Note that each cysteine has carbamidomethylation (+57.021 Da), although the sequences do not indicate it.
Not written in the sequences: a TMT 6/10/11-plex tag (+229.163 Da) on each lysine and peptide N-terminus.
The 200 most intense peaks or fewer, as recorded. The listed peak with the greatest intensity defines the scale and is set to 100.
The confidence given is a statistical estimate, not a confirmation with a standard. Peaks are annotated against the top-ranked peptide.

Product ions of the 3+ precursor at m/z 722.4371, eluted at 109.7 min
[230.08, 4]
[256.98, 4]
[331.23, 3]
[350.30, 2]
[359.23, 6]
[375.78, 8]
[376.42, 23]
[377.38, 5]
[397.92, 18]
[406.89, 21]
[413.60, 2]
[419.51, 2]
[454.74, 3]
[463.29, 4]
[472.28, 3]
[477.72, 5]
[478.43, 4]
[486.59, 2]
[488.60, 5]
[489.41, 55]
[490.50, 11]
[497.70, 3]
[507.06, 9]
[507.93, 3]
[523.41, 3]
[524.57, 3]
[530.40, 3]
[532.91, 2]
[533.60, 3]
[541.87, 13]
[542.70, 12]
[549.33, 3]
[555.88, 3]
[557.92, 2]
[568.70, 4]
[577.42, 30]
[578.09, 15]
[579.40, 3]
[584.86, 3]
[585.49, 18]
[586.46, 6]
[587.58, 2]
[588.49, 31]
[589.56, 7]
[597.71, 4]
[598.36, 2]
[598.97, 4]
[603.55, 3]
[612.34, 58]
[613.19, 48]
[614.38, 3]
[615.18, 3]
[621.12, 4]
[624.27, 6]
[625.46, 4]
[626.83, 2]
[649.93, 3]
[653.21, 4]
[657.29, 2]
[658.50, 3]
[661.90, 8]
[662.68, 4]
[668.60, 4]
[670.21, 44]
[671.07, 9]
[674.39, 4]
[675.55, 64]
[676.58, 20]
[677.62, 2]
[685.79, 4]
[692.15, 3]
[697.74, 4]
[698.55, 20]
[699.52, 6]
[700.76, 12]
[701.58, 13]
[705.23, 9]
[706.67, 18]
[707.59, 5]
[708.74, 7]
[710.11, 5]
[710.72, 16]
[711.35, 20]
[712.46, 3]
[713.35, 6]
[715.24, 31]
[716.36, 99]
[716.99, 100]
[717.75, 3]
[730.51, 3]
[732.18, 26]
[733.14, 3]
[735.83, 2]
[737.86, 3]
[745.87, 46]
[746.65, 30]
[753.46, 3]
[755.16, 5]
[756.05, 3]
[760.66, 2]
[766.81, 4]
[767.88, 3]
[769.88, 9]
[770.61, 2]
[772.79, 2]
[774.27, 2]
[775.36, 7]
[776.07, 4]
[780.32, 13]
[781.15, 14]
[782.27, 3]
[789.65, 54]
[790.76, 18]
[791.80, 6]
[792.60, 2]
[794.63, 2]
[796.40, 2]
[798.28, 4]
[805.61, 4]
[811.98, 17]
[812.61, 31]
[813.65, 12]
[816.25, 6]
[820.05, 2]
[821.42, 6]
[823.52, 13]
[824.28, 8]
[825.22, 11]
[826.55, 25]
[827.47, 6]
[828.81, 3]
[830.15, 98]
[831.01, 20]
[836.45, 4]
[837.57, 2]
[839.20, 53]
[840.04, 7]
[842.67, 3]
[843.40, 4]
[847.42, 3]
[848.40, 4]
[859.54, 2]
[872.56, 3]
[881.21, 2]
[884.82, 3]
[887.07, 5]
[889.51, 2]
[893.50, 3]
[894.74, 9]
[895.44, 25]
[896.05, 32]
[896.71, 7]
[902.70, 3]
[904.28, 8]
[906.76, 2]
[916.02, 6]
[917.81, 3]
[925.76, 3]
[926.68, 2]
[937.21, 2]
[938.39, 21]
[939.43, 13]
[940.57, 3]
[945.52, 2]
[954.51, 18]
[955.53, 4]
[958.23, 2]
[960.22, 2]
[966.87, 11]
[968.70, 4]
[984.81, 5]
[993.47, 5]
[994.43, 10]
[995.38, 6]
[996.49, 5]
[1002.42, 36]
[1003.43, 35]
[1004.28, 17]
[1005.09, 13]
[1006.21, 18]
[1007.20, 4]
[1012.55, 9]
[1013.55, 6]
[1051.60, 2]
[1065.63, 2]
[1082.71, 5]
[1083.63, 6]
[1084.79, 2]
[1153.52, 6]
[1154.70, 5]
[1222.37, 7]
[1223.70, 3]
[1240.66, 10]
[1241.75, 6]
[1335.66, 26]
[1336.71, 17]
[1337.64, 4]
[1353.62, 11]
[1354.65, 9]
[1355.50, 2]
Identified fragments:
b13-H2O++	830.15
y4	675.55
y2	489.41
b12++	789.65
b13++	839.20
b11++	745.87
y10++	670.21
y5	812.61
y3	588.49
b8++	577.42
b5	826.55
y1	376.42
y5++	406.89
y4 iso1	676.58
b4	698.55
b6	954.51
b3	585.49
b7++	541.87
y5 iso1	813.65
y2 iso1	490.50
b9	1240.66
y7++	507.06
y3 iso1	589.56
b9 iso1	1241.75
b4 iso1	699.52
b5 iso1	827.47
b3 iso1	586.46
b7	1082.71
y1 iso1	377.38
b6 iso1	955.53
y6	925.76
y6 iso1	926.68
Proposed sequence: ELLLQQQASLHSVIK (0.99)
Modifications: only the fixed ones; Molecular formula: C92[13C]8H171N23[15N]2O27; Matched intensity: 35%; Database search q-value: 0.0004; Taxon: Sparus aurata; Order not fixed by the main ion series: E1-L3

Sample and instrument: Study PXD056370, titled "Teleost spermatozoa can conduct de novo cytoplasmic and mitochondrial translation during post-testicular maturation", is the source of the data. Species of origin: Sparus aurata. The enzyme used for digestion was trypsin. How were the ions fragmented? By CID. MS2 resolution: low (0.5 m/z tolerance).